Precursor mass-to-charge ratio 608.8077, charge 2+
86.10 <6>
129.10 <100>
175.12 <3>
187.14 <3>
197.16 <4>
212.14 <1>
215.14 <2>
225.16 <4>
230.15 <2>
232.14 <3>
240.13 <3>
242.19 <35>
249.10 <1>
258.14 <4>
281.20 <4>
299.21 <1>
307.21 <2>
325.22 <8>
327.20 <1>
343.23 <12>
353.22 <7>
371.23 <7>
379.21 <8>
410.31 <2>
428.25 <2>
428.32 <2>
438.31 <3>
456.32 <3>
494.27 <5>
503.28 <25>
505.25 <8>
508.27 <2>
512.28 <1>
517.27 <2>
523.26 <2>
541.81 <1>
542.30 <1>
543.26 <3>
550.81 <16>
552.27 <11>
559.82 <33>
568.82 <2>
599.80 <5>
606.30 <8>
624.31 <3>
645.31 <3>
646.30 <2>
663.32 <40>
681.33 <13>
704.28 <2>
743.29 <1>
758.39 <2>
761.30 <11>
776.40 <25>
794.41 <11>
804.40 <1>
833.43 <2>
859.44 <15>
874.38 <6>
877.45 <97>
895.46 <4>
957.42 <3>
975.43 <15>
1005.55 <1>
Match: IKTLGTGS(+79.97)FGR (confidence 65%); else IKTLGT(+79.97)GSFGR (confidence 30%)
Measured neutral mass: 1215.601 Da
Assigned peaks under the best match: y_1 = 175.12, y_2 = 232.14, y_3 = 379.21, y_6 = 704.28, y_7 = 761.30, y_8 = 874.38, y_9 = 975.43, y_10(2+) = 552.27, b_2 = 242.19, b_3 = 343.23, b_4 = 456.32, y_5-H3PO4 = 505.25, y_6-H3PO4 = 606.30, y_7-H3PO4 = 663.32, y_7-H2O = 743.29, y_8-H3PO4 = 776.40, y_9-H3PO4 = 877.45, y_9-H2O = 957.42, y_10-H3PO4 = 1005.55, y_10-H3PO4(2+) = 503.28, y_10-H2O(2+) = 543.26, b_2-NH3 = 225.16, b_3-H2O = 325.22, b_4-H2O = 438.31, b_7-H2O(2+) = 327.20, a_4 = 428.32, prec-H3PO4(2+) = 559.82, prec-H2O(2+) = 599.80, int TL-CO = 187.14, int KT-H2O = 212.14, int TL = 215.14, int KT = 230.15, immonium L/I = 86.10

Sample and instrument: The study's record names Escherichia coli and Homo sapiens.